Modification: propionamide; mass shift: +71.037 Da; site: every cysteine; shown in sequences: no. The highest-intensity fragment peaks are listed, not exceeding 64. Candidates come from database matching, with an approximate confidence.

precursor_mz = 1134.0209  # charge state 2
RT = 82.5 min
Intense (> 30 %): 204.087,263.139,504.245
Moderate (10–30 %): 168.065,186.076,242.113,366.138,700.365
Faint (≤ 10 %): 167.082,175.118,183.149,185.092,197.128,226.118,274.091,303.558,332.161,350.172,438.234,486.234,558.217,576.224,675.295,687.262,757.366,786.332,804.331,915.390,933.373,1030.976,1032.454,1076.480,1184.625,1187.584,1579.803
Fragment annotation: 504.245 y_5, 263.139 y_2, 700.365 y_7, 242.113 int PGS, 558.217 b_5-H2O, 332.161 y_3-H2O, 438.234 int PVPGS, 804.331 b_7, 350.172 y_3, 687.262 b_6-H2O, 915.390 b_8-H2O, 486.234 y_5-H2O, 786.332 b_7-H2O, 1032.454 b_9, 197.128 int VP, 185.092 int SP, 933.373 b_8, 167.082 int SP-H2O, 576.224 b_5
Leading candidate: EEGPYEVEVTYDGVPVPGSPF 90%
Modified residues: none
Chemical formula: C104H147N21O36
Bonds covered: 8 of 20
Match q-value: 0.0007
Stretches of unproven order: E1-Y5, E6-V7, T10-V14, P15-V16, P17-G18, P20-F21

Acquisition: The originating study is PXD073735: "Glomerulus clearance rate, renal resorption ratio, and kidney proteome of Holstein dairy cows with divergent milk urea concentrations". Sampled organism(s): Bos taurus. Digested with trypsin. The instrument was Q Exactive HF.